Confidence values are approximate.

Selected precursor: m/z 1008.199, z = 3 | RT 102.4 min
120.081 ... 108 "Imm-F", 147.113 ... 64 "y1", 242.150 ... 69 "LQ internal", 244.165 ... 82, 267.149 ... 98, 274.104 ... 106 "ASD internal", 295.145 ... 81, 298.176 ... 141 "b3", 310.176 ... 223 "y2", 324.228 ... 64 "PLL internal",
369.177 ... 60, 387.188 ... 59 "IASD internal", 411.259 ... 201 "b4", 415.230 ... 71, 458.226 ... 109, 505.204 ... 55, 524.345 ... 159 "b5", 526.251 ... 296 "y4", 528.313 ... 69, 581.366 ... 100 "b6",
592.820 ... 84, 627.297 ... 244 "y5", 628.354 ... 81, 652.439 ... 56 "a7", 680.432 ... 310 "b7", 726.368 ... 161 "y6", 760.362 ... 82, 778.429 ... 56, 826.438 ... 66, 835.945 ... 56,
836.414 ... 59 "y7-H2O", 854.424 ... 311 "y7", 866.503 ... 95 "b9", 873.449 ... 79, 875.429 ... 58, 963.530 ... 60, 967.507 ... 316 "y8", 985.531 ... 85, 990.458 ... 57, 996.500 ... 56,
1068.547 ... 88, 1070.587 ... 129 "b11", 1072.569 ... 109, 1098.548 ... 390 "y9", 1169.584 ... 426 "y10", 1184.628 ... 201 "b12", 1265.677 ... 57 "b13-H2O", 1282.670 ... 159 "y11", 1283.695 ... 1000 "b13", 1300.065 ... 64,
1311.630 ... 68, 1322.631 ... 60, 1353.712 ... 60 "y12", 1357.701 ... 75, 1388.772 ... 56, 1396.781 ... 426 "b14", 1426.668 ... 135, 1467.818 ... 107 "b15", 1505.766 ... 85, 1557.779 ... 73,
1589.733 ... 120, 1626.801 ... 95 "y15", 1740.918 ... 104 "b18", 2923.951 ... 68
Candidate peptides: {"SPLLLGVGEGFNVIASDALAMLQVTSEYK": "99%"}
Modifications: none; Calculated monoisotopic mass: 3021.5733 Da; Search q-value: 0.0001; Organism: Staphylococcus aureus; Precursor neutral mass: 3021.575 Da

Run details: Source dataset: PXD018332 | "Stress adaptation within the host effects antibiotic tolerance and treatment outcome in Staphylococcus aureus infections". Species of origin: Staphylococcus aureus. Conditions of this sample: extract: insoluble protein fraction, trypsin digest. Enzyme used for proteolysis: trypsin. Recorded on Q Exactive.